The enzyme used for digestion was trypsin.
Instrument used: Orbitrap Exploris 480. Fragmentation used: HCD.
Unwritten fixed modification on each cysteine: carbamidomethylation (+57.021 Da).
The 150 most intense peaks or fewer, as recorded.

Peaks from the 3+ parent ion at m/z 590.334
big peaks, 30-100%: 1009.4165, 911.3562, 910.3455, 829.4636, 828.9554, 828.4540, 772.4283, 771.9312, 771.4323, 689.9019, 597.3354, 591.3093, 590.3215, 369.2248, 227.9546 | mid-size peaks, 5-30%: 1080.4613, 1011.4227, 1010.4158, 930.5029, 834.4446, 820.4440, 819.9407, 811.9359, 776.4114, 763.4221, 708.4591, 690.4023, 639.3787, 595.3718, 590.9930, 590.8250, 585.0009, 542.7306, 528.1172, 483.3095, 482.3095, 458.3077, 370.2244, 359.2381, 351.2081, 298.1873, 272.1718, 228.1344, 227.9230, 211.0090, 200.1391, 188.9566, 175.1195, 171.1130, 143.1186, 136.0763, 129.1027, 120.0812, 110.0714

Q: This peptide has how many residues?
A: Its length is 15 residues.

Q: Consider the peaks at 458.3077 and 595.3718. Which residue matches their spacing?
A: Peak-to-peak difference 137.0641; matches histidine (H), residue mass 137.0589.

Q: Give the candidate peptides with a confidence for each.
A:
1. INYTENRAVLHVALR [confident]

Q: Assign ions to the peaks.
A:
  110.0714 immonium H
  136.0763 immonium Y
  143.1186 internal AV-CO
  171.1130 internal AV
  175.1195 y1
  200.1391 a2
  228.1344 b2
  298.1873 y5++
  359.2381 y3
  458.3077 y4
  595.3718 y5
  639.3787 y11++
  689.9019 y12++
  690.4023 y12++ iso1
  708.4591 y6
  771.4323 y13++
  771.9312 y13++ iso1
  772.4283 y13++ iso2
  819.9407 y14-NH3++
  820.4440 y14-NH3++ iso1
  828.4540 y14++
  828.9554 y14++ iso1
  829.4636 y14++ iso2

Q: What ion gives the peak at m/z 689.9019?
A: m/z: 689.9019 | Ion: y12++ | Description: the last 12 residues (TENRAVLHVALR), charge 2+